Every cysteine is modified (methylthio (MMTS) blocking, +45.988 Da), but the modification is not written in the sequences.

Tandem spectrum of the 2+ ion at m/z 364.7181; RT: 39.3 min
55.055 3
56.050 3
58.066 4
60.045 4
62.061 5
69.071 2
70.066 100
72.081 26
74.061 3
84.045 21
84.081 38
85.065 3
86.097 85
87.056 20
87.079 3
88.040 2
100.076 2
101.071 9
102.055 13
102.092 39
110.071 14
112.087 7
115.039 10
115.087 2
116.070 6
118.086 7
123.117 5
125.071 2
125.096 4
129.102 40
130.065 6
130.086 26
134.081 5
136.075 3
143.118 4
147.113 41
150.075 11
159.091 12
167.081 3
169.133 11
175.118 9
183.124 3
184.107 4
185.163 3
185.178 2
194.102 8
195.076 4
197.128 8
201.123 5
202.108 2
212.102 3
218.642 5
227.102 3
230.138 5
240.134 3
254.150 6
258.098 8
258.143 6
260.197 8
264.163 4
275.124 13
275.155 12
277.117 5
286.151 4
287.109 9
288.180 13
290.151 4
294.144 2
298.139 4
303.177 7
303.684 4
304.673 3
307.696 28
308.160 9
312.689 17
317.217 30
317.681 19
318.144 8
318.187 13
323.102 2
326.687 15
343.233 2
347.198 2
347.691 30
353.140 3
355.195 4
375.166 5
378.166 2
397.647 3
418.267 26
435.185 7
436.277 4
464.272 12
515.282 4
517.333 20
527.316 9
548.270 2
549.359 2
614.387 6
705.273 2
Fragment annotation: 147.113 = y1 +K, 260.197 = y2 +I, 317.217 = y3 +G, 418.267 = y4 +T, 517.333 = y5 +V, 614.387 = y6 +P, 307.696 = y6²⁺, 212.102 = b2 +NP, 129.102 = y1-H2O, 130.086 = y1-NH3, 201.123 = y4-NH3²⁺, 195.076 = b2-NH3, 294.144 = b3-NH3, 87.056 = a1, 184.107 = a2, 169.133 = int PV-CO, 197.128 = int PV, 240.134 = int VTG-H2O, 258.143 = int VTG, 355.195 = int PVTG, 70.066 = Imm-P, 72.081 = Imm-V, 74.061 = Imm-T, 84.081 = Imm-K-NH3, 86.097 = Imm-L/I
Likeliest peptide: NPVTGIK (prob. 0.99)
Explained intensity: 51%
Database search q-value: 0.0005
From protein: Inosine-5'-monophosphate dehydrogenase 4 (IMD4, P50094)
Taxon: Saccharomyces cerevisiae
Observed mass: 727.422 Da
Order not shown by the fragments: none

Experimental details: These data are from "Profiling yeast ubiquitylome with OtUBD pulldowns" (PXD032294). The sample under study is from Saccharomyces cerevisiae. The sample: material: whole cell lysate, affinity pulldown eluate; medium: YPD; time: mid-exponential phase. Enzyme: trypsin. Instrument used: Q Exactive.